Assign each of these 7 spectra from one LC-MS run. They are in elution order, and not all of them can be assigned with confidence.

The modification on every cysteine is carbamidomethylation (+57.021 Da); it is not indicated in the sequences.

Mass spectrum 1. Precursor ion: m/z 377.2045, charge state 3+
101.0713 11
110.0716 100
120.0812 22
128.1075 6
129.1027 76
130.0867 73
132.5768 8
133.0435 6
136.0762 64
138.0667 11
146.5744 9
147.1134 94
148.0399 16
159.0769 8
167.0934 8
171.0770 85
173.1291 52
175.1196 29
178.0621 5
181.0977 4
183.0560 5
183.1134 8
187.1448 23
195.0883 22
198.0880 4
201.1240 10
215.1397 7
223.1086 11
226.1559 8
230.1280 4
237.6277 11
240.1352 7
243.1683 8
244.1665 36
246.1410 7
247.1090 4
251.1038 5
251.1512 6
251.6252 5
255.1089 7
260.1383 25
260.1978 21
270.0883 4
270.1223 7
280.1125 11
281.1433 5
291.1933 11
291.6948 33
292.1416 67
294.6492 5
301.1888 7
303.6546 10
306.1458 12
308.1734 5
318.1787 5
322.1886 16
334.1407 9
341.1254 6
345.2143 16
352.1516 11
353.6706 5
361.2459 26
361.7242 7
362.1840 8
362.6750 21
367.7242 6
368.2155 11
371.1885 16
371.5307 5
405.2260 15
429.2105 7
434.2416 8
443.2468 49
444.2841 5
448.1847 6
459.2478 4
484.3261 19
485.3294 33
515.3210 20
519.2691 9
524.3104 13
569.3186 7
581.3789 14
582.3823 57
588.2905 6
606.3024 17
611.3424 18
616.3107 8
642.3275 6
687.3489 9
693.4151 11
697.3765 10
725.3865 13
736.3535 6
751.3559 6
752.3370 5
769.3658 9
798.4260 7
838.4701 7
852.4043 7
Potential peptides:
#1 PGHLNSYTIK (99%)
Mods: none
Elemental formula: C51H80N14O15
Calculated mass: 1128.5928 Da
Error: -1.0 ppm
Source protein: Fibronectin (Fn1, P11276)
Cleavage: one end was not made by the enzyme
Order not shown by the fragments: P1-H3
Fragment assignments:
110.0716 immonium H
147.1134 y(1)
129.1027 y(1)-H2O
130.0867 y(1)-NH3
292.1416 b(3)
136.0762 immonium Y
361.2459 y(3)
260.1383 b(5)++
260.1978 y(2)
611.3424 y(5)
606.3024 b(6)
405.2260 b(4)
725.3865 y(6)
524.3104 y(4)
352.1516 internal SYT
303.6546 b(6)++
769.3658 b(7)
334.1407 internal SYT-H2O
146.5744 b(3)++
519.2691 b(5)
243.1683 y(2)-NH3
838.4701 y(7)
852.4043 b(8)-H2O
751.3559 b(7)-H2O
588.2905 b(6)-H2O
251.6252 b(5)-NH3++
294.6492 b(6)-H2O++
752.3370 b(7)-NH3
308.1734 internal GHL
371.5307 p-NH3+++

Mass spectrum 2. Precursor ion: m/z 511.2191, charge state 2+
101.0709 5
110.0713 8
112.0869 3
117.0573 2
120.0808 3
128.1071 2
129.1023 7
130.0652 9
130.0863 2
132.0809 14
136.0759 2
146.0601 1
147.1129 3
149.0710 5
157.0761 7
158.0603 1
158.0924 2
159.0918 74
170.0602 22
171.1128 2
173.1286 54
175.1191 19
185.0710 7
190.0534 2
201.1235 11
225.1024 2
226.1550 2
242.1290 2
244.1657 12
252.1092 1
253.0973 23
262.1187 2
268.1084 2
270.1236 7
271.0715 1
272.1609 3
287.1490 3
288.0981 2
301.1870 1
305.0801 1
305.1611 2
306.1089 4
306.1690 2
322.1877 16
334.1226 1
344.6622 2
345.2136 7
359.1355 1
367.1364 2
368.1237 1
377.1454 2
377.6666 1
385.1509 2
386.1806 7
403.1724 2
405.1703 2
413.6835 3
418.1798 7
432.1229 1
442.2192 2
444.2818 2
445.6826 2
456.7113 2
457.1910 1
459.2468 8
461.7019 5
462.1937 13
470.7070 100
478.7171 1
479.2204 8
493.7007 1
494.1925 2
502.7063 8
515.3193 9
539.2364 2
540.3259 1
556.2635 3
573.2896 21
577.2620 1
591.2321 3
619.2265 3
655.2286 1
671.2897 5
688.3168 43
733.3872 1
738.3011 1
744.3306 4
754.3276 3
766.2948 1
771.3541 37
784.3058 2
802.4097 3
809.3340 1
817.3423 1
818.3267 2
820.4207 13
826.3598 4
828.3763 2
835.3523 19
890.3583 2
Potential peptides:
#1 WM(+15.99)DNHFR (99%)
Mods: oxidation on M2
Elemental formula: C45H60N14O12S
Calculated mass: 1020.4236 Da
Error: +0.1 ppm
Source protein: Apolipoprotein C-III (Apoc3, P33622)
Cleavage: one end was not made by the enzyme
Order not shown by the fragments: none
Fragment assignments:
159.0918 immonium W
688.3168 y(5)
771.3541 y(6)-CH4SO
573.2896 y(4)
835.3523 y(6)
175.1191 y(1)
322.1877 y(2)
459.2468 y(3)
479.2204 p-CH4SO++
502.7063 p-NH3++
110.0713 immonium H
418.1798 y(6)++
270.1236 b(2)-CH4SO
386.1806 y(6)-CH4SO++
671.2897 y(5)-NH3
556.2635 y(4)-NH3
112.0869 immonium R-NH3
120.0808 immonium F
287.1490 y(4)++
344.6622 y(5)++
367.1364 internal DNH
305.1611 y(2)-NH3
158.0924 y(1)-NH3
818.3267 y(6)-NH3
385.1509 b(3)-CH4SO
442.2192 y(3)-NH3
334.1226 b(2)
817.3423 y(6)-H2O

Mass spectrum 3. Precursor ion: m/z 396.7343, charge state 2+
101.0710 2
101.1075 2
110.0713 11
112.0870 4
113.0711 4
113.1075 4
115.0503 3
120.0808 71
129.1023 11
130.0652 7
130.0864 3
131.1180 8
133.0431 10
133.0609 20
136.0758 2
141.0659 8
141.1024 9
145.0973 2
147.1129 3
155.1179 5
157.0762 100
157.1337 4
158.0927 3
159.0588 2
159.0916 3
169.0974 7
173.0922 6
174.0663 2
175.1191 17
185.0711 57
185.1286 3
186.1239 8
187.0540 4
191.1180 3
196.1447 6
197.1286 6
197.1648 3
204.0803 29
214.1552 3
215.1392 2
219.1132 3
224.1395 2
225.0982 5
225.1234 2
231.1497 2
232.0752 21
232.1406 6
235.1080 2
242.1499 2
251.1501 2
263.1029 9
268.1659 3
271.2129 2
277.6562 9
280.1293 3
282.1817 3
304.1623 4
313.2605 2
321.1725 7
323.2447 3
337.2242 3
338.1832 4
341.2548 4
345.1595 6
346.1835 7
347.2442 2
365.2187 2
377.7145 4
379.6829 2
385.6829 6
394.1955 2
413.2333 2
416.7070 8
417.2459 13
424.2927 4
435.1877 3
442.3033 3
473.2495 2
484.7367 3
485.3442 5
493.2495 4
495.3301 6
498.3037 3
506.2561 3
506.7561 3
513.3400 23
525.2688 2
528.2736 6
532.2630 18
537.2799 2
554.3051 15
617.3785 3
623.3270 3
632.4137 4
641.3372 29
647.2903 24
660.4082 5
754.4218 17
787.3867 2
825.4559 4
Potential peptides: no peptide assigned

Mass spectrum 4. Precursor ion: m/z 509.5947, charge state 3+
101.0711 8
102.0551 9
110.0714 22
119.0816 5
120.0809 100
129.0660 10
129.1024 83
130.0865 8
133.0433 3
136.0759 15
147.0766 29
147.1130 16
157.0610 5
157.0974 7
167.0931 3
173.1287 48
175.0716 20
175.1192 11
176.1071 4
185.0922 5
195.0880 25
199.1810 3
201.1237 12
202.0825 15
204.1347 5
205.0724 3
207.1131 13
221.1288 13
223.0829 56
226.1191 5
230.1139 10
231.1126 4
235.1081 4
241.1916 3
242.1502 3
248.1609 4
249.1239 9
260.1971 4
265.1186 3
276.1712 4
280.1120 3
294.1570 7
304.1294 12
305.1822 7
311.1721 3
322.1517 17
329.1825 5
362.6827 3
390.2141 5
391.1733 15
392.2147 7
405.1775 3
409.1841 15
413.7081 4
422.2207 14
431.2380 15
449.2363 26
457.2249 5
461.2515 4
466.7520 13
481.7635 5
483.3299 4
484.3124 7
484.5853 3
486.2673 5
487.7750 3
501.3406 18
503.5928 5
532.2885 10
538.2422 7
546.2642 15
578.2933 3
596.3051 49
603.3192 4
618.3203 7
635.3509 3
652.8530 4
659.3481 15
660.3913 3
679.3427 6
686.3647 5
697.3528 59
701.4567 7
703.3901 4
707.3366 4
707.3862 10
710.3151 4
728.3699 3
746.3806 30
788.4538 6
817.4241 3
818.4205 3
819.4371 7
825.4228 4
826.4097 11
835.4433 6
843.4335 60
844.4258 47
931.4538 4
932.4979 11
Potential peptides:
#1 (+27.99)-GHVSFKPSLDQQR (85%)
Mods: formylation on the N-terminus
Elemental formula: C66H103N21O21
Calculated mass: 1525.7637 Da
Error: -1.0 ppm
Source protein: Inter-alpha-trypsin inhibitor heavy chain H3 (Itih3, Q61704)
Order not shown by the fragments: G1-H2
Fragment assignments:
120.0809 immonium F
843.4335 y(7)
223.0829 b(2)
746.3806 y(6)
195.0880 a(2)
110.0714 immonium H
322.1517 b(3)
659.3481 y(5)
391.1733 b(4)-H2O
546.2642 y(4)
431.2380 y(3)
409.1841 b(4)
422.2207 y(7)++
175.1192 y(1)
826.4097 y(7)-NH3
101.0711 immonium Q
538.2422 b(5)-H2O
294.1570 a(3)
503.5928 p-H2O+++
486.2673 y(8)++
825.4228 y(7)-H2O
413.7081 y(7)-NH3++
603.3192 y(10)++
652.8530 y(11)++
205.0724 b(2)-H2O
728.3699 y(6)-H2O

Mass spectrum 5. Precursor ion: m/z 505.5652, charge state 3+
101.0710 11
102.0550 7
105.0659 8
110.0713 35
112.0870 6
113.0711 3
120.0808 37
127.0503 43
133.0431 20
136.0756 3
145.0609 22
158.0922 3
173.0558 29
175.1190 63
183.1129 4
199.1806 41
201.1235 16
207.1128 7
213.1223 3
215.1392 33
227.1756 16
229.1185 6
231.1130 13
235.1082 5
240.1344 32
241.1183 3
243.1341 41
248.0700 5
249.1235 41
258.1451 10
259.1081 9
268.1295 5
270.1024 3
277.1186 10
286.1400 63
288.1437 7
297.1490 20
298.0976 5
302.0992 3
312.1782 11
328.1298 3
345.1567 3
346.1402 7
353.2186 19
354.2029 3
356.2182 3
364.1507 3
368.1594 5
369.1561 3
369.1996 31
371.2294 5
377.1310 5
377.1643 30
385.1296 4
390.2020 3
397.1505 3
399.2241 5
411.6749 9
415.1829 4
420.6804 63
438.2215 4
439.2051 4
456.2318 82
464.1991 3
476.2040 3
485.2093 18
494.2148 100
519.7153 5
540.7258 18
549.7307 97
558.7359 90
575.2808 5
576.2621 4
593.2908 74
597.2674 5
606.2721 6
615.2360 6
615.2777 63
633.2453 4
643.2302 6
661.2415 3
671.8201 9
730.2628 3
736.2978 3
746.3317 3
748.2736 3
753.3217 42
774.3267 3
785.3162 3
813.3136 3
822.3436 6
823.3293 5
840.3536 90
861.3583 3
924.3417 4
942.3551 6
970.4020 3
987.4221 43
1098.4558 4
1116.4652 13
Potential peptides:
#1 GDLLEFSCHSGHR (99%)
Mods: only the fixed ones
Elemental formula: C63H95N21O21S
Calculated mass: 1513.6732 Da
Error: +0.4 ppm
Source protein: Complement factor H (Cfh, P06909)
Cleavage: one end was not made by the enzyme
Order not shown by the fragments: G1-D2
Fragment assignments:
494.2148 y(8)++
549.7307 y(9)-H2O++
840.3536 y(7)
558.7359 y(9)++
456.2318 y(4)
593.2908 y(5)
420.6804 y(7)++
615.2777 y(10)++
286.1400 b(3)
175.1190 y(1)
987.4221 y(8)
753.3217 y(6)
199.1806 internal LL-CO
249.1235 internal EF-CO
243.1341 internal LE
120.0808 immonium F
110.0713 immonium H
215.1392 internal LE-CO
369.1996 y(3)
377.1643 y(6)++
173.0558 b(2)
145.0609 a(2)
297.1490 y(5)++
133.0431 immonium C(cam)
485.2093 y(8)-H2O++
201.1235 internal DL-CO
227.1756 internal LL
1116.4652 y(9)
312.1782 y(2)
258.1451 a(3)
277.1186 internal EF
411.6749 y(7)-H2O++
259.1081 internal EF-H2O
671.8201 y(11)++
288.1437 y(5)-H2O++
102.0550 immonium E
346.1402 internal EFS-H2O
207.1128 internal FS-CO
822.3436 y(7)-H2O
112.0870 immonium R-NH3
229.1185 internal DL
606.2721 y(10)-H2O++
368.1594 y(6)-H2O++
235.1082 internal FS
248.0700 internal SC
823.3293 y(7)-NH3
298.0976 internal CH
575.2808 y(5)-H2O
399.2241 b(4)
268.1295 b(3)-H2O
371.2294 a(4)
439.2051 y(4)-NH3
1098.4558 y(9)-H2O
385.1296 internal SCH
438.2215 y(4)-H2O
576.2621 y(5)-NH3
390.2020 internal LEF
158.0922 y(1)-NH3
356.2182 internal LLE
364.1507 internal EFS
970.4020 y(8)-NH3
270.1024 internal CH-CO
736.2978 y(6)-NH3

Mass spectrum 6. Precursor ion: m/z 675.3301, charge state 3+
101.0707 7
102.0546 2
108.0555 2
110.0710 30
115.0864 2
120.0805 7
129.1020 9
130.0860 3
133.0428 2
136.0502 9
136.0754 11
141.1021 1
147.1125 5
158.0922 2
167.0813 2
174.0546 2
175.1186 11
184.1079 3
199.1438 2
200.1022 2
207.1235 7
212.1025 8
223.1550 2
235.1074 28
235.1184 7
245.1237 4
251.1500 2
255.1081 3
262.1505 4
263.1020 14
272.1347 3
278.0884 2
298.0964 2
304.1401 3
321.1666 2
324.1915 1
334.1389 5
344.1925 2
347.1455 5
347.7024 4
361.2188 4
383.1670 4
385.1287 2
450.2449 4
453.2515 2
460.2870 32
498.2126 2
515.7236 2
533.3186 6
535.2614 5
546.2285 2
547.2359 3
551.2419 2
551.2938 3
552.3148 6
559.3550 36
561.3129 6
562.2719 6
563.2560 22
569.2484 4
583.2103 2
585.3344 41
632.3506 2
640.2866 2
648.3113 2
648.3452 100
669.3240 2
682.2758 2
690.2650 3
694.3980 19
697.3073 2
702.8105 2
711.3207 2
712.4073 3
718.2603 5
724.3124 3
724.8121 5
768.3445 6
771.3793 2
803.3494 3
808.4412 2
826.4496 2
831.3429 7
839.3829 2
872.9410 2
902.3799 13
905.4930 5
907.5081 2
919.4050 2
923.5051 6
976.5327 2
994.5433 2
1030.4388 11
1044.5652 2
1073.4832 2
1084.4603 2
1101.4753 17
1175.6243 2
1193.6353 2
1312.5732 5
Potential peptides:
#1 DFASCHLAQAPNH(+15.99)VVVSR (90%)
Mods: oxidation on H13
Elemental formula: C86H134N28O27S
Calculated mass: 2022.9694 Da
Error: -0.5 ppm
Order not shown by the fragments: D1-F2, S4-H6
Fragment assignments:
559.3550 y(5)
460.2870 y(4)
110.0710 immonium H
235.1074 a(2)
694.3980 y(6)-H2O
1101.4753 b(10)
263.1020 b(2)
902.3799 b(8)
175.1186 y(1)
1030.4388 b(9)
212.1025 internal PN
831.3429 b(7)
101.0707 immonium Q
120.0805 immonium F
923.5051 y(8)
718.2603 b(6)
905.4930 y(8)-H2O
724.8121 b(13)-H2O++ isotope
1312.5732 b(12)
334.1389 b(3)
361.2188 y(3)
347.7024 y(6)-H2O++
450.2449 internal HLAQ
245.1237 y(2)-NH3
262.1505 y(2)
803.3494 a(7)
724.3124 b(13)-H2O++
184.1079 internal PN-CO
712.4073 y(6)
690.2650 a(6)
453.2515 y(8)-H2O++
826.4496 y(7)
1073.4832 a(10)
976.5327 y(9)-H2O
200.1022 internal AQ
808.4412 y(7)-H2O
251.1500 internal HL
385.1287 internal SCH
298.0964 internal CH
1193.6353 y(11)
551.2419 b(10)++
133.0428 immonium C(cam)
1175.6243 y(11)-H2O
994.5433 y(9)
498.2126 internal SCHL
669.3240 p-H2O+++
158.0922 y(1)-NH3
223.1550 internal HL-CO
199.1438 internal VV
515.7236 b(9)++
344.1925 y(3)-NH3

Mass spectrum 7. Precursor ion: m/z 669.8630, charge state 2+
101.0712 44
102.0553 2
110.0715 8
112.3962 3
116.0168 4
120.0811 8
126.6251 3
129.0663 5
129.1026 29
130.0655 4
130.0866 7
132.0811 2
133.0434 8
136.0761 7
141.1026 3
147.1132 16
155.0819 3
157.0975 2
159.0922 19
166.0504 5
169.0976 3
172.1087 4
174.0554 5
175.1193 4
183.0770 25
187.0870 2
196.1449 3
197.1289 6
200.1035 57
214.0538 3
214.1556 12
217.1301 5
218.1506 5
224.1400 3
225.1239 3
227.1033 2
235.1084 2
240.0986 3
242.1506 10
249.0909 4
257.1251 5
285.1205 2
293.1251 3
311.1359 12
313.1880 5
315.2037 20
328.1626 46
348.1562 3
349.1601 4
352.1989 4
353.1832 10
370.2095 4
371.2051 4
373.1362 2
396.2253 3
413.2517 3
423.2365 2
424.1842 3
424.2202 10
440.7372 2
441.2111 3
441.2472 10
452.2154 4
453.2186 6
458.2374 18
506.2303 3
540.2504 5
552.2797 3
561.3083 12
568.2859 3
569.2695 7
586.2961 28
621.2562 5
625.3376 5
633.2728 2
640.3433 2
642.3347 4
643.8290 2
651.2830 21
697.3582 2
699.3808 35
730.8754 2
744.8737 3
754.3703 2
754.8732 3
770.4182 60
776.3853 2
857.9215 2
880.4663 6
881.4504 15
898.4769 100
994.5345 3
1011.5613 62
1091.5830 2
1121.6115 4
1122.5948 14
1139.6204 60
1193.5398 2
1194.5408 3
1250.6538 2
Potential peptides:
#1 AQQIQALQSN(-17.03)VR (70%)
Fragment assignments:
898.4769 y(8)
1011.5613 y(9)
770.4182 y(7)
1139.6204 y(10)
200.1035 b(2)
328.1626 b(3)
101.0712 immonium Q
699.3808 y(6)
586.2961 y(5)
183.0770 b(2)-NH3
458.2374 y(4)
881.4504 y(8)-NH3
1122.5948 y(10)-NH3
311.1359 b(3)-NH3
561.3083 y(10)-H2O++
214.1556 internal QI-CO
441.2472 b(4)
242.1506 internal QI
424.2202 b(4)-NH3
569.2695 y(5)-NH3
880.4663 y(8)-H2O
625.3376 y(11)-H2O++
313.1880 internal IQA
257.1251 internal QQ
172.1087 a(2)
370.2095 internal QQI
1121.6115 y(10)-H2O
371.2051 y(3)
175.1193 y(1)
994.5345 y(9)-NH3
413.2517 a(4)
552.2797 b(5)-NH3
441.2111 y(4)-NH3
568.2859 y(5)-H2O
1250.6538 y(11)-NH3
423.2365 b(4)-H2O
640.3433 b(6)
440.7372 y(8)-H2O++

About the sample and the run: The material is from Mus musculus. Aged female mice were fed a high-fat diet with angiotensin II infusion to model HFpEF, then treated with semaglutide, vehicle or pair feeding, and compared with chow controls. Left ventricle and plasma proteomes were measured. Sample details: material: blood plasma. enzyme=trypsin. Ion dissociation was performed by HCD.